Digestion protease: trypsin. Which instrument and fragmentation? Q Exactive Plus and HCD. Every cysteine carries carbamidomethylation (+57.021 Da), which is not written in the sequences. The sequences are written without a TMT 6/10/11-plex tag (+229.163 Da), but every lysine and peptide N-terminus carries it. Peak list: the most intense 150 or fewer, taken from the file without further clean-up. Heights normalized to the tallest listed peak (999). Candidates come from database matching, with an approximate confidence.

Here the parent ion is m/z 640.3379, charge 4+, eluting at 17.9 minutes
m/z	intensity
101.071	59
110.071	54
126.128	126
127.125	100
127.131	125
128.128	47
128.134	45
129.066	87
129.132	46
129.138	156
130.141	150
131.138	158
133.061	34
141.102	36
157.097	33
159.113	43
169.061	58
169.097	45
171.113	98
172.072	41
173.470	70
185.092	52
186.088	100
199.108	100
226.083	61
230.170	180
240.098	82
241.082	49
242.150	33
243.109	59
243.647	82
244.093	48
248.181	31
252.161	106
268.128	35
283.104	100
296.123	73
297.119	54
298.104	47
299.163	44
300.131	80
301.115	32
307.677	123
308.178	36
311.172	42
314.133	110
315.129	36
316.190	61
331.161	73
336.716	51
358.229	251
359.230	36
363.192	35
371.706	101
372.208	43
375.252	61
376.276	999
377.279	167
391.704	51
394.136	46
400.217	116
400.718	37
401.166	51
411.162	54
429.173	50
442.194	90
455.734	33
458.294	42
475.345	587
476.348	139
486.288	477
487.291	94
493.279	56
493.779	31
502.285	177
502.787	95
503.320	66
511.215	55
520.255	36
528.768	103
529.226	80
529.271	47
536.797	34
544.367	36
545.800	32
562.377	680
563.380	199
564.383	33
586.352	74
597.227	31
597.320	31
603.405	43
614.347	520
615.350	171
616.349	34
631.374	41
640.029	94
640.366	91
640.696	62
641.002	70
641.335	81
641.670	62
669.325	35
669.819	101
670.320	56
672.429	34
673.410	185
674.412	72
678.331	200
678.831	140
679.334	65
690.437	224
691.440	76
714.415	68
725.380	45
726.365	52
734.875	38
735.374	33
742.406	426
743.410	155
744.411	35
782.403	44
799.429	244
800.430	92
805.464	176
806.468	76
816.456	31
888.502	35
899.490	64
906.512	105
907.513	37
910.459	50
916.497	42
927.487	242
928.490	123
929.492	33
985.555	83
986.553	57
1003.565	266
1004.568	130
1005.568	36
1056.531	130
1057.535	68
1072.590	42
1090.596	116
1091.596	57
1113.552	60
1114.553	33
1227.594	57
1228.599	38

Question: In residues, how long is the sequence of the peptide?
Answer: Peptide length = 19 residues.

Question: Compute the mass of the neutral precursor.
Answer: M = (m/z − 1.00728) × 4 = 2557.322 Da.

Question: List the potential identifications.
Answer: QQQQGQEGNQLSPTDQSVK (99%)

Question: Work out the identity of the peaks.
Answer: Q immonium (101.071), reporter ion (126.128), reporter ion (127.125), reporter ion (127.131), reporter ion (128.128), reporter ion (128.134), reporter ion (129.132), reporter ion (129.138), reporter ion (130.141), reporter ion (131.138), int(SP-CO) (157.097), int(PT-CO) (171.113), int(GN) (172.072), int(SP) (185.092), int(QG) (186.088), int(PT) (199.108), whole tag (230.170), int(QL) (242.150), int(NQ) (243.109), int(DQ) (244.093), int(EGN-H2O) (283.104), int(PTD-H2O) (296.123), int(GQE-H2O) (297.119), int(GNQ) (300.131), int(EGN) (301.115), int(PTD) (314.133), int(GQE) (315.129), y4-H2O++ (336.716), b1 (358.229), b1 13C (359.230), y1 (376.276), y1 13C (377.279), int(SPTD) (401.166), int(QEGN) (429.173), int(PTDQ) (442.194), a2 (458.294), y2 (475.345), y2 13C (476.348), b2 (486.288), b2 13C (487.291), y7-H2O++ (493.279), y7-H2O++ 13C (493.779), y7++ (502.285), y7++ 13C (502.787), int(PTDQS) (529.226), y8-H2O++ (536.797), y3-H2O (544.367), y8++ (545.800), y3 (562.377), y3 13C (563.380), y3 13C2 (564.383), a3 (586.352), b3-NH3 (597.320), b3 (614.347), b3 13C (615.350), b3 13C2 (616.349), y4-H2O (672.429), y4-NH3 (673.410), y4-NH3 13C (674.412), y4 (690.437), y4 13C (691.440), a4 (714.415), b4-NH3 (725.380), b4 (742.406), b4 13C (743.410), b4 13C2 (744.411), b5-NH3 (782.403), b5 (799.429), b5 13C (800.430), y5 (805.464), y5 13C (806.468), y6-H2O (888.502), a6 (899.490), y6 (906.512), y6 13C (907.513), b6-NH3 (910.459), b6 (927.487), b6 13C (928.490), b6 13C2 (929.492), y7-H2O (985.555), y7-H2O 13C (986.553), y7 (1003.565), y7 13C (1004.568), y7 13C2 (1005.568), b7 (1056.531), b7 13C (1057.535), y8-H2O (1072.590), y8 (1090.596), y8 13C (1091.596), b8 (1113.552), b8 13C (1114.553), b9 (1227.594), b9 13C (1228.599)

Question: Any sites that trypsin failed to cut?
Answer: Zero missed sites.

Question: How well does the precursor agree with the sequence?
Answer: Since the calculated m/z is 640.3357, the error works out to +3.4 ppm.

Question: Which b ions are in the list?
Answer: b1, b2, b3, b4, b5, b6, b7, b8 and b9.